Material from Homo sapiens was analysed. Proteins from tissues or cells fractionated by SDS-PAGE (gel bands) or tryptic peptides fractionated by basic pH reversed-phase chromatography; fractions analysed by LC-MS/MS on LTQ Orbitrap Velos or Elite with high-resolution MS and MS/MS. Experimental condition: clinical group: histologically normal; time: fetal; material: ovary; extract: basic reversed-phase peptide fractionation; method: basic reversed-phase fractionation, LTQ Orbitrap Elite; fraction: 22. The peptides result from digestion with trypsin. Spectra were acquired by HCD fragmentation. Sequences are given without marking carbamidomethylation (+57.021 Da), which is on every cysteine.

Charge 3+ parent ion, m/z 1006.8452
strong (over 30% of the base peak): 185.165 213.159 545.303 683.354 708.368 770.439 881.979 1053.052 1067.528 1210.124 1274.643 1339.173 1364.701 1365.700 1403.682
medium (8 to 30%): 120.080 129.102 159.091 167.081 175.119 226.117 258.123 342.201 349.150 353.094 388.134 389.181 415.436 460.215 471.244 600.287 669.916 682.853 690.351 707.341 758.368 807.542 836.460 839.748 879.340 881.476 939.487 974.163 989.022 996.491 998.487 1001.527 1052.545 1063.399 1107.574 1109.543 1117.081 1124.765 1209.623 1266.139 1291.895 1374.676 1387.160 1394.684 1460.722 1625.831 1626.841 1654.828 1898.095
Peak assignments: 175.12: y1+; 545.30: y5+; 708.37: y6+; 836.46: y7+; 996.49: y8+; 1067.53: y9+; 1364.70: y12+; 682.85: y12++; 881.98: y15++; 939.49: y16++; 989.02: y17++; 1053.05: y18++; 1117.08: y19++; 1210.12: y20++; 1274.64: y21++; 1339.17: y22++; 1403.68: y23++; 213.16: b2+; 342.20: b3+; 471.24: b4+; 600.29: b5+; 1654.83: b13+; 690.35: y6-H2O+; 1266.14: y21-NH3++; 1394.68: b11-H2O+; 185.17: a2+; 388.13: int EEE; 159.09: immonium W; 683.35: y12++ iso1; 1365.70: y12+ iso1
Putative peptide: VIEEEWQQVDRQ[+0.9840]LPSLACKYPVSSR
ID confidence: probable
Not ruled out: none
Chemical formula: C132H208N36O43S
Mass error: +7.3 ppm
Matched intensity: 66%
Bond coverage: 16 of 24
Measured neutral mass: 3017.514 Da